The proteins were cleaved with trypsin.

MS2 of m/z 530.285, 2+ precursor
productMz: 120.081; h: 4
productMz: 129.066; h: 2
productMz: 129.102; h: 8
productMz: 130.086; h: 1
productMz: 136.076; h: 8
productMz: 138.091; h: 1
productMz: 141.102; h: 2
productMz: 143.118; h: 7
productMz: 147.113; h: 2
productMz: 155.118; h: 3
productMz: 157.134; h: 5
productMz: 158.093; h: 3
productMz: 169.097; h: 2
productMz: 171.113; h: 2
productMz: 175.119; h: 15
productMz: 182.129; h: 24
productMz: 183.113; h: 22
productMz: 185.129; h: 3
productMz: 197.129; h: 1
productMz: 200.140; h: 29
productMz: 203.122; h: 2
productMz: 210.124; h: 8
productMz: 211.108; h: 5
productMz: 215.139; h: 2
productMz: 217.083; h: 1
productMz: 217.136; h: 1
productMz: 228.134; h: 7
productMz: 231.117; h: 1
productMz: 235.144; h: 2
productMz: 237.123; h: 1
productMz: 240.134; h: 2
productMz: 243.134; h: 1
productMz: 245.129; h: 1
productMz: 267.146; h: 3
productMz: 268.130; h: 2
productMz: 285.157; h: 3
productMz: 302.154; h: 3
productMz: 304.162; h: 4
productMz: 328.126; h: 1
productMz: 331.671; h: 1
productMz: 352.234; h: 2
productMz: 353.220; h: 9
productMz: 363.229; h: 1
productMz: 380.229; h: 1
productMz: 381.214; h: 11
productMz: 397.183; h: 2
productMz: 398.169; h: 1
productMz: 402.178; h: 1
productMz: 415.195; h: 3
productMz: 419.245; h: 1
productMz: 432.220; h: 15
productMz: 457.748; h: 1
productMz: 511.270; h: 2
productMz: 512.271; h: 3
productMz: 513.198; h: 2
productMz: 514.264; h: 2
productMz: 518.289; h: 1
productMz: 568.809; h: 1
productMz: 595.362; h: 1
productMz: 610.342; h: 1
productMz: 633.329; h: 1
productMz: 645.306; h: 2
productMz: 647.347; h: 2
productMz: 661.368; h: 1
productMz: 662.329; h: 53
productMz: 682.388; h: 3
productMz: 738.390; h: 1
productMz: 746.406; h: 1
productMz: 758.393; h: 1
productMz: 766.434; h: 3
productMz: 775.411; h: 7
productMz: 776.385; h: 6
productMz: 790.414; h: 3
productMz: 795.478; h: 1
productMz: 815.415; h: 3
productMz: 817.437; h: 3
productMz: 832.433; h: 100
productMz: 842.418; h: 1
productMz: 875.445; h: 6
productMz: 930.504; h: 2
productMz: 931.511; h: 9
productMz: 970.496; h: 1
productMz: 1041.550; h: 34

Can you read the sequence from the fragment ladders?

In neutral form, the 2+ precursor at m/z 530.285 has a mass of 1058.555 Da.

Reading from the C-terminal end, the y series starts at water plus a proton (19.018):
y1 175.119: +156.101 = R
y2 304.162: +129.043 = E
y3 432.220: +128.058 = Q
y5 662.329: +230.109 = perhaps E + T, or M + V (order unknown)
y6 775.411: +113.082 = L/I
y7 832.433: +57.022 = G
y8 931.511: +99.078 = V
Difference between MH+ and the last y ion: 128.05 = Q

b series, N-terminal residue first, counted from a proton (1.007):
b2 228.134: +227.127 = perhaps A + R, or L/I + N, or Q + V (order unknown)
b3 285.157: +57.023 = G

These steps get as far as QVGL[230.109 Da]QER, leaving the gaps open. Leu and Ile weigh the same, so both are written L.

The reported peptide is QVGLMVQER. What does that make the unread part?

- MV: calculated 230.109, observed 230.109
Peptide mass: 1058.554 Da (calculated).

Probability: 99%
Assignments: 143.118 = int GL-CO, 158.093 = y1-NH3, 171.113 = int GL, 175.119 = y1, 200.140 = a2, 203.122 = int MV-CO, 210.124 = b2-H2O, 211.108 = b2-NH3, 228.134 = b2, 231.117 = int MV, 267.146 = b3-H2O, 268.130 = b3-NH3, 285.157 = b3, 302.154 = int GLM, 304.162 = y2, 331.671 = y5++, 380.229 = b4-H2O, 381.214 = b4-NH3, 415.195 = y3-NH3, 432.220 = y3, 457.748 = y8-NH3++, 511.270 = b5-H2O, 514.264 = y4-NH3, 610.342 = b6-H2O, 645.306 = y5-NH3, 662.329 = y5, 738.390 = b7-H2O, 758.393 = y6-NH3, 775.411 = y6, 815.415 = y7-NH3, 832.433 = y7, 931.511 = y8